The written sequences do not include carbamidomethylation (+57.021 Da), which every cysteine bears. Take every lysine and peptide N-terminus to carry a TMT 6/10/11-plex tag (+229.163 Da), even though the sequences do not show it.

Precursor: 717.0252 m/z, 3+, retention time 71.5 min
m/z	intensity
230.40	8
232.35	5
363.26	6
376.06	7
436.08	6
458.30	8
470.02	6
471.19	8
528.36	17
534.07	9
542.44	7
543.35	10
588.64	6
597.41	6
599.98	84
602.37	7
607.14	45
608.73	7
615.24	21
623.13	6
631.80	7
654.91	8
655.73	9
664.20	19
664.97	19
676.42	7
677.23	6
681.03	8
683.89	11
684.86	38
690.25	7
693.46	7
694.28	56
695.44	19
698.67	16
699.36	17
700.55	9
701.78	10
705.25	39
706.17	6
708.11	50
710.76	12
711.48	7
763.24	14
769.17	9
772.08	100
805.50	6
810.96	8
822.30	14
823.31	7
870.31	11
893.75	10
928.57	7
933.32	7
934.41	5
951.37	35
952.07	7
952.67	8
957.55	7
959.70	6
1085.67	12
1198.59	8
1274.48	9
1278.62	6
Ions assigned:
mz,ion
363.26,y3 +MGR
607.14,y5 +PM[Oxidation]
694.28,y6 +S
822.30,y7 +Q
951.37,y8 +E
528.36,b3 +GIQ
615.24,b4 +S
769.17,b6 +PG
870.31,b7 +T
957.55,b8 +S
1085.67,b9 +Q
543.35,b9^2
1198.59,b10 +I
599.98,b10^2
664.20,b11^2 +E
772.08,b13^2 +QS
893.75,b15^2 +PM[Oxidation]
959.70,b16^2 +M
933.32,y8-H2O
695.44,y6 M+1
823.31,y7 M+1
Proposed peptide: GIQSPGTSQIEQSPM[Oxidation]MGR
Assignment confidence: 80%
Competing matches: GIQSPGTSQIEQSPMM[Oxidation]GR (15%)
The site of the modification is ambiguous.
Source protein: Synaptopodin (Synpo, Q8CC35)
Protein positions: 476-493
Taxon: Mus musculus

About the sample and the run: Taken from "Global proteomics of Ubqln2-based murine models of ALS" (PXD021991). Species listed for the study: Homo sapiens and Mus musculus. The sample: material: hippocampus; tmt channels: Ubqln2 knockout and wild type littermates mixed; method: TMT10-plex SPS-MS3, Orbitrap Fusion; fraction: 3. Protease used: trypsin. Peptides were fragmented with CID. MS2 resolution: low (0.5 m/z tolerance).